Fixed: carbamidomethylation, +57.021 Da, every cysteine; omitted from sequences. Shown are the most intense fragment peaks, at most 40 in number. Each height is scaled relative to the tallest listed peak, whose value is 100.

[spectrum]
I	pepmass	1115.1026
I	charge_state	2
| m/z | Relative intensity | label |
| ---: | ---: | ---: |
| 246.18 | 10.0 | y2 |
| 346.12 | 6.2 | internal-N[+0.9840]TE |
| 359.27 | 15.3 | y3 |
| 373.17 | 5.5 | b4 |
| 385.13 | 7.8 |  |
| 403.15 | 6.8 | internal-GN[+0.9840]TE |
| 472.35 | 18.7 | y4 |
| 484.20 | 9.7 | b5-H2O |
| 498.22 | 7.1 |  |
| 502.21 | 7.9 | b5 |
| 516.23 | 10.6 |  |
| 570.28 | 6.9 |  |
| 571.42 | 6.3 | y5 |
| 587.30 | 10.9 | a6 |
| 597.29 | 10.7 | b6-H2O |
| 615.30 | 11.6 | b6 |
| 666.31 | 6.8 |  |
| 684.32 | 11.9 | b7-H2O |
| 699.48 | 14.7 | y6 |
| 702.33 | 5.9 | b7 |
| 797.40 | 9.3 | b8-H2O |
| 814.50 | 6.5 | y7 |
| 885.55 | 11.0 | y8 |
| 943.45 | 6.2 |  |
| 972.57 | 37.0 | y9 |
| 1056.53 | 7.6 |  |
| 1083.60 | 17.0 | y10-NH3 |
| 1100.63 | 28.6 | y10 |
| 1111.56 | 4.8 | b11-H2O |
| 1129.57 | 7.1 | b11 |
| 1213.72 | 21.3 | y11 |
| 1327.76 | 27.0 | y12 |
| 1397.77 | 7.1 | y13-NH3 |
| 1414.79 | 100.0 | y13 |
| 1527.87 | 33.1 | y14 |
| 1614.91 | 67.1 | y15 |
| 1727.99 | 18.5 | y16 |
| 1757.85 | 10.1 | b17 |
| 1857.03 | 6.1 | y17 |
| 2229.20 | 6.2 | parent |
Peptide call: VGN[+0.9840]TELSISNLQSADQVLLVK 0.95
Modified residues: deamidation on N3
Elemental formula: C96H165N25O35
Bond coverage: 16 of 20
Taxon: Flavobacterium johnsoniae
Neutral mass: 2228.191 Da
Stretches of unproven order: V1-T4, V20-K21

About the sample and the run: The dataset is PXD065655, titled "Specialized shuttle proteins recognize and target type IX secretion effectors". Sample organism: Flavobacterium johnsoniae. Experimental condition: strain: CJ1827 (streptomycin-resistant derivative of ATCC 17061); material: cell lysate; medium: Casitone Yeast Extract (CYE); extract: anti-GFP co-immunoprecipitation after DSSO cross-linking. Digestion was done with trypsin. The experiment used Q Exactive Plus as its mass spectrometer. The software merged each recognised isotope cluster into one peak at charge 1.